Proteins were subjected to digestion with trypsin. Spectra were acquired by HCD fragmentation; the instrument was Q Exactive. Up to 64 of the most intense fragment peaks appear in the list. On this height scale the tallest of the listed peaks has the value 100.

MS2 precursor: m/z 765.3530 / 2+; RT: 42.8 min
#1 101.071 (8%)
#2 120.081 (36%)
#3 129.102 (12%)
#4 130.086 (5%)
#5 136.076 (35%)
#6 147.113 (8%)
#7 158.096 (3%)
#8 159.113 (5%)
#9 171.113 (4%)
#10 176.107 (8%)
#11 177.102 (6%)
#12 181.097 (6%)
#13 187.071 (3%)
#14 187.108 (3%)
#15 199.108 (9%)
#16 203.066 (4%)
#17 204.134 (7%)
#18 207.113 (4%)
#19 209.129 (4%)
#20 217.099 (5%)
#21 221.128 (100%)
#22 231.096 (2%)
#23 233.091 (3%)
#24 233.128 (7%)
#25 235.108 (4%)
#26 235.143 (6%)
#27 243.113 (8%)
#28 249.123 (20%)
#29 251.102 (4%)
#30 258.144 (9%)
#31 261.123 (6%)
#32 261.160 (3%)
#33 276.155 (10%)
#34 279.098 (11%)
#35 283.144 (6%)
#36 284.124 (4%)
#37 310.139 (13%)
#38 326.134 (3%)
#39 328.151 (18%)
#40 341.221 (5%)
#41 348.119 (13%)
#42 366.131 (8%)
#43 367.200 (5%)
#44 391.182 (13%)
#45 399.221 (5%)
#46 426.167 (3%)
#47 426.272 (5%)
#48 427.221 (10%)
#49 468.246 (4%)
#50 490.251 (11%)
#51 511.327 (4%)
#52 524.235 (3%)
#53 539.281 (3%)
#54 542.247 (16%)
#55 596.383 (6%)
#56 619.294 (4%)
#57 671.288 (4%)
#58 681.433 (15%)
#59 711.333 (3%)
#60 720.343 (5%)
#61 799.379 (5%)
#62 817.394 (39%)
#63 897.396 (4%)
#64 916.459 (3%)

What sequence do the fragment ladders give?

The precursor at m/z 765.3530, charge 2+, has a neutral mass of 1528.691 Da.

y ions, from the C-terminus, starting at water plus a proton (19.018):
y1 147.113: +128.095 = K
y2 276.155: +129.042 = E
y3 391.182: +115.027 = D
y4 490.251: +99.069 = V
y5 619.294: +129.043 = E
y6 720.343: +101.049 = T
y7 817.394: +97.051 = P
y8 916.459: +99.065 = V
Step from the final y ion to the whole peptide (MH+): 613.24 = a gap, not read here

What the steps support is [613.24]VPTEVDEK; they leave the rest open.

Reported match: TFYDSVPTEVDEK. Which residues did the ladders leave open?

613.24 Da is TFYDS, whose residues add up to 613.238.
Calculated mass 1528.693 Da; observed 1528.691 Da.

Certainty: very strong, 99%
Peaks accounted for: 221.128 a2; 817.394 y7; 120.081 Imm-F; 136.076 Imm-Y; 249.123 b2; 328.151 internal PTE; 542.247 internal PTEVD; 310.139 internal PTE-H2O; 348.119 internal YDS-H2O; 391.182 y3; 129.102 y1-H2O; 279.098 internal YD; 490.251 y4; 427.221 internal VPTE; 276.155 y2; 258.144 y2-H2O; 199.108 internal PT; 366.131 internal YDS; 147.113 y1; 181.097 internal PT-H2O; 720.343 y6; 159.113 internal SV-CO; 130.086 y1-NH3; 799.379 y7-H2O; 671.288 internal PTEVDE; 171.113 internal PT-CO; 619.294 y5; 251.102 internal YD-CO; 203.066 internal DS; 187.108 internal SV; 426.167 internal FYD; 916.459 y8; 231.096 internal TE